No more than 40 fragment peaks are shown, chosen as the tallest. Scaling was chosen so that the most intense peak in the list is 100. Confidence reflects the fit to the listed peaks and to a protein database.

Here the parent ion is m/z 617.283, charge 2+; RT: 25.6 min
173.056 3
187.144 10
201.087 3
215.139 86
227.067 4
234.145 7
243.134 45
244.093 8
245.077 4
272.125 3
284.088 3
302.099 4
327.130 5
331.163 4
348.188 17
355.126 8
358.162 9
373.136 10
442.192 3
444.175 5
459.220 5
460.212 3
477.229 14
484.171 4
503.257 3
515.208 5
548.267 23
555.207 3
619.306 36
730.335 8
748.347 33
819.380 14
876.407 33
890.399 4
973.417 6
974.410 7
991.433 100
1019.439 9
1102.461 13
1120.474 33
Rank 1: IEDGAEAAENSK (very strong)
Chemical formula: C49H80N14O23
Explained intensity: 90%
Backbone bonds with an ion: 10 of 11
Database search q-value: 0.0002
Measured neutral mass: 1232.551 Da
Peak annotations:
mz,ion
173.056,int DG
201.087,int AE
215.139,a2
227.067,int ED-H2O
234.145,y2
243.134,b2
244.093,int EN
245.077,int ED
272.125,int AEA
284.088,int EDG-H2O
302.099,int EDG
331.163,y3-NH3
348.188,y3
358.162,b3
373.136,int EDGA
459.220,y4-H2O
477.229,y4
548.267,y5
619.306,y6
730.335,y7-H2O
748.347,y7
819.380,y8
876.407,y9
973.417,y10-H2O
974.410,y10-NH3
991.433,y10
1102.461,y11-H2O
1120.474,y11

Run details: Species in the dataset: Ramazzottius varieornatus and Hypsibius exemplaris. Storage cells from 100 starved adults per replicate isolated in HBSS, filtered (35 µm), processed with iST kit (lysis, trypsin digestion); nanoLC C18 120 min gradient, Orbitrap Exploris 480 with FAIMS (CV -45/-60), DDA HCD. Sample conditions: material: storage cells; treatment: starved 48 h. Protein cleavage by trypsin. Instrument: Orbitrap Exploris 480; fragmentation: HCD.